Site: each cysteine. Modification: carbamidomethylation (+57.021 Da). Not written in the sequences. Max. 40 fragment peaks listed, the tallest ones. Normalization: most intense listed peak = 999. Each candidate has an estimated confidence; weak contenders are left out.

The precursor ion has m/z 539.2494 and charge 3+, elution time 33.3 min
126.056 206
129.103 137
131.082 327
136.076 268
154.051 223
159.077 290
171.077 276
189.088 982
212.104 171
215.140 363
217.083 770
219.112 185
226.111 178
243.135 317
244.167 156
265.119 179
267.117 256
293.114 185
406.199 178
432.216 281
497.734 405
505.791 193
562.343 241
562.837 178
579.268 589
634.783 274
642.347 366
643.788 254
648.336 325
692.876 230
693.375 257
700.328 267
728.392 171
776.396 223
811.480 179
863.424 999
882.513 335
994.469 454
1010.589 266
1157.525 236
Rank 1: SELEYMSQEEKSR (secure, 99%)
Modifications: none
Monoisotopic mass: 1614.7196 Da
Mass error: +4.2 ppm
Intensity explained: 61%
Taxon: Pogona vitticeps
Precursor neutral mass: 1614.726 Da
Matched peaks: y7 (863.42), a2 (189.09), b2 (217.08), y9++ (579.27), y8 (994.47), y8++ (497.73), int. EL-CO (215.14), y5 (648.34), int. EL (243.14), y7++ (432.22), y10-H2O++ (634.78), Y immonium (136.08), y11++ (700.33), y10++ (643.79), y9 (1157.53), y6 (776.40), int. EY (293.11), int. EY-CO (265.12), int. LEY (406.20)

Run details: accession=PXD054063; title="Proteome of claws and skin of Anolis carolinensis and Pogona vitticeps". Species in the dataset: Anolis carolinensis and Pogona vitticeps. Sample details: material: back skin. Digestion of the proteins employed trypsin. MS2 spectra: HCD, acquired on Orbitrap Exploris 480.